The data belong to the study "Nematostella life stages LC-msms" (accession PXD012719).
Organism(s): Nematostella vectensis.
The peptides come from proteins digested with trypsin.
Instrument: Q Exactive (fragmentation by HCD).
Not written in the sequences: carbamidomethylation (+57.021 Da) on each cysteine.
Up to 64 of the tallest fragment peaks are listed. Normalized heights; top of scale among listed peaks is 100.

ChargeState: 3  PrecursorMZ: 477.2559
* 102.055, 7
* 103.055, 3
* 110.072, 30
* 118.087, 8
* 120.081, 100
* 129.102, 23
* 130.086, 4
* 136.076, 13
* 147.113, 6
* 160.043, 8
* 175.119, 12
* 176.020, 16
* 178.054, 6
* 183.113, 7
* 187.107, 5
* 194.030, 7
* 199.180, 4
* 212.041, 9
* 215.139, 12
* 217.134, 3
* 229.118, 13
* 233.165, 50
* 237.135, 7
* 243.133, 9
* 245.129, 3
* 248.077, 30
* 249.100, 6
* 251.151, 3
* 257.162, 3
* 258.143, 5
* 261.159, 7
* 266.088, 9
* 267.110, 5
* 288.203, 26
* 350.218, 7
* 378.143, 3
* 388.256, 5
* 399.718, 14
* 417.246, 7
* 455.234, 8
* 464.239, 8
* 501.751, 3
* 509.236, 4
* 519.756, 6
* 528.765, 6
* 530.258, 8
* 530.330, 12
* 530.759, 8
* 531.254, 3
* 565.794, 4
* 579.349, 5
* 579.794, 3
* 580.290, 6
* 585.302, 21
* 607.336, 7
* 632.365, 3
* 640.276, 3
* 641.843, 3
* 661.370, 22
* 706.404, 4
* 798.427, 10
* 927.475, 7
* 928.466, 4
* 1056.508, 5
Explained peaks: 175.12 = y1 +R, 288.20 = y2 +I, 417.25 = y3 +E, 530.33 = y4 +L, 661.37 = y5 +M, 798.43 = y6 +H, 399.72 = y6^2, 927.48 = y7 +E, 464.24 = y7^2, 1056.51 = y8 +E, 528.77 = y8^2, 585.30 = y9^2 +L, 641.84 = y10^2 +I, 261.16 = b2 +FI, 455.23 = y7-18^2, 519.76 = y8-18^2, 233.17 = a2, 215.14 = internal LE-28, 243.13 = internal LE, 245.13 = internal ML, 249.10 = internal EH-18, 267.11 = internal EH, 509.24 = internal LEEH, 102.06 = imm(E), 110.07 = imm(H), 120.08 = imm(F)
Proposed peptide: FILEEHMLEIR
Confidence in the match: very high
Also possible: none in contention
PTMs: none
Calculated monoisotopic mass: 1428.7435 Da
Precursor mass error: +1.6 ppm
Share of listed intensity explained: 60%
Protein match: Glycine--tRNA ligase (NEMVEDRAFT_v1g162025, A7RRU7)
Position in protein: 115-125
Specificity: one end was not made by the enzyme
Residues the ladder does not order: none